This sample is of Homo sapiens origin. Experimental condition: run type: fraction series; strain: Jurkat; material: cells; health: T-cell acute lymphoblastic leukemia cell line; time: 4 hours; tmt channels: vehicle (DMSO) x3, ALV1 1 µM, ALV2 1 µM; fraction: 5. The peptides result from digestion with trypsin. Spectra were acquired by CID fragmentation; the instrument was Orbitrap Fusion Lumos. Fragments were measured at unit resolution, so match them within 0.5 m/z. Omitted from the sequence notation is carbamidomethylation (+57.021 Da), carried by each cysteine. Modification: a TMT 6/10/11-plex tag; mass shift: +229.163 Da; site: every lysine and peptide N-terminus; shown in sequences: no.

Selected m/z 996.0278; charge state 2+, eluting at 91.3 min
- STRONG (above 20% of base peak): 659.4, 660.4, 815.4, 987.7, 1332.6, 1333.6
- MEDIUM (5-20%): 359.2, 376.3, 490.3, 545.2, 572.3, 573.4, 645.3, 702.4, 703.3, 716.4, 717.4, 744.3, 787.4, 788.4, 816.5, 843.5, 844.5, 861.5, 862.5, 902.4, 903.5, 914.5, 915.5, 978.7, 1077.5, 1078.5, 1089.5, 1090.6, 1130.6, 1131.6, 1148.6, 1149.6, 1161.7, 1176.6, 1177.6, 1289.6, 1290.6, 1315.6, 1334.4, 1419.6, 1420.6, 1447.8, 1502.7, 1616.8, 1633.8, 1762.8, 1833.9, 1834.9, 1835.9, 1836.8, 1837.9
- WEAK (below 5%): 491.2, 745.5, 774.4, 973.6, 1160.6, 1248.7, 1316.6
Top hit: EWNGVVSESDSPVK (prob. 99%)
Modified residues: only the fixed ones
Molecular formula: C82[13C]8H141N19[15N]2O29
Calculated monoisotopic mass: 1990.0413 Da
Precursor mass error: -0.1 ppm
Backbone bonds with an ion: 9 of 13
From protein: DNA ligase 1 (LIG1, P18858)
Location: 41-54
Observed mass: 1990.041 Da
Order taken from the database: E1-W2, N3-G4, S7-E8, P12-V13
Identified fragments:
y1+: 376.3
y3+: 572.3
y4+: 659.4
y5+: 774.4
y6+: 861.5
y8+: 1077.5
y9+: 1176.6
b2+: 545.2
b4+: 716.4
b5+: 815.4
b6+: 914.5
b8+: 1130.6
b11+: 1419.6
y6-H2O+: 843.5
a5+: 787.4
b10+ or y11+: 1332.6
y3+ iso1: 573.4
y4+ iso1: 660.4
b4+ iso1: 717.4